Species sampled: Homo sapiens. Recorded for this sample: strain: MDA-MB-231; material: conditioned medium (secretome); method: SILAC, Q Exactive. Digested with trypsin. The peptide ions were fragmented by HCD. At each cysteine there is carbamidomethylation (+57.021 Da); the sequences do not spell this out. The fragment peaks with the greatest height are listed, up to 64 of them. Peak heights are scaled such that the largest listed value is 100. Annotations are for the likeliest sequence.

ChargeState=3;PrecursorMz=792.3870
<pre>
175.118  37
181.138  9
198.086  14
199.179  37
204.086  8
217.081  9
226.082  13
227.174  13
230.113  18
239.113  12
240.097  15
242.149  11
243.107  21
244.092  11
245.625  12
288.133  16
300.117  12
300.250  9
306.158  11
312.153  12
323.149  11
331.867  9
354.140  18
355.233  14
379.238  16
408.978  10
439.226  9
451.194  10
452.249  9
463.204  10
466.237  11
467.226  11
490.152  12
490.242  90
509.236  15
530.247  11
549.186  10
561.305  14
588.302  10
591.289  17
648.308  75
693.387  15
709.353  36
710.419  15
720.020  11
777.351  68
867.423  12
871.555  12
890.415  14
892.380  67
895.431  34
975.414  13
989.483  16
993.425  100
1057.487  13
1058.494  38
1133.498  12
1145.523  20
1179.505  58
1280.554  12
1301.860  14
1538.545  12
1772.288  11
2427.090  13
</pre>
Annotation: 175.118: y1, 199.179: a2, 217.081: TD internal, 227.174: b2, 230.113: QT internal, 242.149: LQ internal, 243.107: QN internal, 245.625: y4++, 288.133: TW internal, 306.158: y2, 355.233: b3, 452.249: b4-NH3, 490.242: y4, 591.289: y5, 648.308: y6, 693.387: b6-NH3, 710.419: b6, 777.351: y7, 892.380: y8, 975.414: y9-H2O, 993.425: y9, 1179.505: y10, 1280.554: y11
Putative peptide: LLQNQIQQQTWTDEGTPSMR with an M+1 precursor
ID confidence: 0.90
PTMs: none
Chemical formula: C100H160N30O35S
Monoisotopic mass: 2373.1383 Da
Explained intensity: 56%
Bonds covered: 13 of 19
Protein match: Leucyl-cystinyl aminopeptidase (LNPEP, Q9UIQ6)
Location: 798-817
Measured neutral mass: 2374.139 Da (M+1 peak)
Order not fixed by the main ion series: N4-I6, P17-S18